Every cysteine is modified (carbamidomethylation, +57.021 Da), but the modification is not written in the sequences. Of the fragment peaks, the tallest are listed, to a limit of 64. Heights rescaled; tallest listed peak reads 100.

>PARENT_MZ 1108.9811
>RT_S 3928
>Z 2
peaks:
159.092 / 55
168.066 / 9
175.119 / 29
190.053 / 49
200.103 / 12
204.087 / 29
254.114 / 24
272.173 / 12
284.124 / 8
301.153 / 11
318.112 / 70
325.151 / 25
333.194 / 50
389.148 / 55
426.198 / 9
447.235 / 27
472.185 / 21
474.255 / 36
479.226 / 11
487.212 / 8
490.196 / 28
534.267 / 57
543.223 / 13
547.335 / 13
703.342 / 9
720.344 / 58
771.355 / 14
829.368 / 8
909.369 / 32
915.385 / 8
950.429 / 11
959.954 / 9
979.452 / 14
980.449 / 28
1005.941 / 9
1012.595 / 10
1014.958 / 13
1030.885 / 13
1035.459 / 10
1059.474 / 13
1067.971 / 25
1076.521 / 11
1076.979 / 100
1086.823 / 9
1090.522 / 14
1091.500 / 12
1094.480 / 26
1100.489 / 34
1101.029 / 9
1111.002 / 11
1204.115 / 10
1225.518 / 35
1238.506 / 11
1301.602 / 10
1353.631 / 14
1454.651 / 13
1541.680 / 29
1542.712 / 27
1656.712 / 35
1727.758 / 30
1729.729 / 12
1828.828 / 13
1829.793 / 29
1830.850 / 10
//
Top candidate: (ac)-M(ox)QATADSTKMDCVWSNWK - 99%
Molecular formula: C93H141N25O32S3; Calculated mass: 2215.9337 Da; Matched intensity: 64%
Assigned peaks: precursor-CH4SO++ (1076.979), b2 (318.112), y5 (720.344), y4 (534.267), imm. W (159.092), b3 (389.148), y2 (333.194), b1 (190.053), y13 (1656.712), y9 (1225.518), y14 (1727.758), y12 (1541.680), b4 (490.196), y3 (447.235), y8 (1094.480), b3-CH4SO (325.151), b2-CH4SO (254.114), b4-H2O (472.185), y12++ (771.355), y7 (979.452), y10 (1353.631), b5-H2O (543.223), y11 (1454.651), b10-CH4SO (1059.474), y15 (1828.828), internal-QA (200.103), b11 (1238.506), internal-QAT (301.153), y16++ (950.429), y17-NH3++ (1005.941), b4-CH4SO (426.198)

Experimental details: Species listed for the study: Homo sapiens and Mus musculus. The sample: strain: hiPSC-derived induced neurons; material: induced neurons; time: 3 weeks; extract: postsynaptic density fraction. Proteins were proteolysed with trypsin. Run on Q Exactive, fragmented with HCD.